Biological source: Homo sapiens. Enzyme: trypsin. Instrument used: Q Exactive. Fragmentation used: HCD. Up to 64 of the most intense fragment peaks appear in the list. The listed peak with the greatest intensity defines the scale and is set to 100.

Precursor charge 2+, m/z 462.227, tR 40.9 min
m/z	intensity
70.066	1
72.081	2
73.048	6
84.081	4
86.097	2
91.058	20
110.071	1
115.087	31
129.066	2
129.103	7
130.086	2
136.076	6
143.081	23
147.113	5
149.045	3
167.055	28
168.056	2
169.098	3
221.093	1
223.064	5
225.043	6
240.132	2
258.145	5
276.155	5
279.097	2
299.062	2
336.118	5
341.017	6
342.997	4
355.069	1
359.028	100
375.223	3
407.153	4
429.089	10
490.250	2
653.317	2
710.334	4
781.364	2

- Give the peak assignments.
  a2	115.087
b2	143.081
y1-H2O	129.103
Imm-Y	136.076
internal-GYD	336.118
y2	276.155
y1	147.113
y2-H2O	258.145
y6	710.334
Imm-K-NH3	84.081
internal-AGYD	407.153
y3	375.223
y1-NH3	130.086
Imm-V	72.081
y4	490.250
y5	653.317

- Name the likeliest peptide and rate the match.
  AAAGYDVEK (99%)

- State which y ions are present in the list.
  y1, y2, y3, y4, y5 and y6.

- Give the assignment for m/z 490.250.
  Peak m/z 490.250 -> y4: the last 4 residues (DVEK), charge 1+.

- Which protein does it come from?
  Histone H1.4 (H1-4, P10412), residues 67 to 75; the same sequence is also encoded elsewhere (other genes: 4).